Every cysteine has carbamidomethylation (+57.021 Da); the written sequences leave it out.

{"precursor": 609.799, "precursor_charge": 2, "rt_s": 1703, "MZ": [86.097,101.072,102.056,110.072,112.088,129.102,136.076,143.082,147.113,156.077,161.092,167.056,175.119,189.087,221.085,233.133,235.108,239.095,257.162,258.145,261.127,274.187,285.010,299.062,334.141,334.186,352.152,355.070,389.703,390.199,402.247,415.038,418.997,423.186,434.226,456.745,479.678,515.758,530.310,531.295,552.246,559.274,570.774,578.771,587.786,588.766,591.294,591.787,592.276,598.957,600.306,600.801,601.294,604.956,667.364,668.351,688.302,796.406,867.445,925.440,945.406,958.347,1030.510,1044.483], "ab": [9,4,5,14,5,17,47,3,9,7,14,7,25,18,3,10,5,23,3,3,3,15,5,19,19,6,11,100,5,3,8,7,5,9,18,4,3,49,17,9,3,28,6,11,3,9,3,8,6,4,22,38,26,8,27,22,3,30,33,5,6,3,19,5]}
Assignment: TSYAQ[Deamidated]HQQVR
Probability correct: 0.90
Other candidates: TSYAQHQ[Deamidated]QVR (0.10)
Elemental formula: C51H79N17O18
From protein: Small ribosomal subunit protein eS1 (RPS3A, P61247)
Location: 153-162
Species: Homo sapiens
Order taken from the database: none
Peak assignments, taking the likeliest candidate: 101.072 [Q immonium], 110.072 [H immonium], 112.088 [R-NH3 immonium], 136.076 [Y immonium], 161.092 [a2], 175.119 [y1], 189.087 [b2], 235.108 [internal YA], 257.162 [y2-NH3], 274.187 [y2], 334.141 [b3-H2O], 334.186 [y5 2+], 352.152 [b3], 390.199 [y6-NH3 2+], 402.247 [y3], 423.186 [b4], 434.226 [y7 2+], 515.758 [y8 2+], 530.310 [y4], 559.274 [y9 2+], 667.364 [y5], 796.406 [y6], 867.445 [y7], 945.406 [b8], 1030.510 [y8], 1044.483 [b9]

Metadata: Biological source: Homo sapiens. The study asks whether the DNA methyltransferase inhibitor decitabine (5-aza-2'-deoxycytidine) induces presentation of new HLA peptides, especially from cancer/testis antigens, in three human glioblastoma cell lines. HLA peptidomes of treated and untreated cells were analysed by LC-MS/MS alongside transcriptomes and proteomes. Sample conditions: material: glioblastoma cell line cells. The fragments were produced by HCD.